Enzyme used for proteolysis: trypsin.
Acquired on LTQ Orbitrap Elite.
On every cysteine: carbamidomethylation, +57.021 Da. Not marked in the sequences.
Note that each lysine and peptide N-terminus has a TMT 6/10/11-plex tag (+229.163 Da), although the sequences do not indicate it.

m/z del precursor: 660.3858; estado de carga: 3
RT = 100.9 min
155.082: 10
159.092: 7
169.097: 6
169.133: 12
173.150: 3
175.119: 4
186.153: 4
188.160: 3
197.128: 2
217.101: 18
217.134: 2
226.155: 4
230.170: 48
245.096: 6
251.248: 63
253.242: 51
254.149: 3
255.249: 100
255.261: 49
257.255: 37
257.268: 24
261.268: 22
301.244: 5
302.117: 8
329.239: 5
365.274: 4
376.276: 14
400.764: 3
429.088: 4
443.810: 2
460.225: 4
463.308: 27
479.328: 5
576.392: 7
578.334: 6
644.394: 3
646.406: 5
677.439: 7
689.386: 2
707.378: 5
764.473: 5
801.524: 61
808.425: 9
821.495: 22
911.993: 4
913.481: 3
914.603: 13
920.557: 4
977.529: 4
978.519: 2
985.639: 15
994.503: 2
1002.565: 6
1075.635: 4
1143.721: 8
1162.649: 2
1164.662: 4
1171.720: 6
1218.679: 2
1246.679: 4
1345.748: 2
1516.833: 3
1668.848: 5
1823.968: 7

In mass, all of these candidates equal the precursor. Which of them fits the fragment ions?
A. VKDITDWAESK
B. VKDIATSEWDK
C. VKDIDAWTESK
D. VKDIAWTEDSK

The answer is D.

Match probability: 99%
Peak identities: 376.276 (y1); 463.308 (y2); 578.334 (y3); 707.378 (y4); 808.425 (y5); 994.503 (y6); 329.239 (b1); 801.524 (b3); 914.603 (b4); 985.639 (b5); 1171.720 (b6); 1516.833 (b9); 301.244 (a1); 1143.721 (a6); 159.092 (Imm-W); 230.170 (cleaved tag)
Likely co-fragmented peptide: DDQGKPFVLSCVR, charge 3, m/z 660.37; its peaks: 175.119 (y1); 460.225 (b2); 977.529 (y8); 1002.565 (b5); 1246.679 (b7); 1345.748 (b8)